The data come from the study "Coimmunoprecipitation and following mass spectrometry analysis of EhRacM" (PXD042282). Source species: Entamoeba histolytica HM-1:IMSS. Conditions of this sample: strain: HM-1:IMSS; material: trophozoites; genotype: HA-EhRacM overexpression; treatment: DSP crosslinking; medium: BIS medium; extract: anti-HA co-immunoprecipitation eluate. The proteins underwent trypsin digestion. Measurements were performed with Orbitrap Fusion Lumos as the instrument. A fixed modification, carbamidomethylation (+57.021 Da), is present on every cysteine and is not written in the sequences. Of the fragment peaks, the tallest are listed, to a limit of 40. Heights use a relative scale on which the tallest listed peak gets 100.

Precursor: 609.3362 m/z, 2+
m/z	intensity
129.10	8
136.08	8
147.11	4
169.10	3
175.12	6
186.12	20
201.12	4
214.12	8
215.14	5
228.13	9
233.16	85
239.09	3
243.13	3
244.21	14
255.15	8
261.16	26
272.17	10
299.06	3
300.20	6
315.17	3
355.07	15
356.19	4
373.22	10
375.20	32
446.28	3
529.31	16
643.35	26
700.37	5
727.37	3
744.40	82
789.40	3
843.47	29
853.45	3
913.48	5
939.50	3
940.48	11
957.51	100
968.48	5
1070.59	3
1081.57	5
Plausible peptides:
- FINVTNGVTPR (99%)
PTMs: none
Calculated mass: 1216.6564 Da
Error: +1.2 ppm
Intensity explained: 83%
Cleavages seen: 9 of 10
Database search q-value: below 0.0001
Observed mass: 1216.658 Da
Stretches of unproven order: G7-V8
Peak assignments: 175.12 is y1 | 186.12 is internal NV-CO | 201.12 is internal VT | 214.12 is internal NV | 228.13 is internal IN | 233.16 is a2 | 255.15 is y2-NH3 | 261.16 is b2 | 272.17 is y2 | 315.17 is internal NVT | 356.19 is y3-NH3 | 373.22 is y3 | 375.20 is b3 | 529.31 is y5 | 643.35 is y6 | 727.37 is y7-NH3 | 744.40 is y7 | 843.47 is y8 | 939.50 is y9-H2O | 940.48 is y9-NH3 | 957.51 is y9 | 1070.59 is y10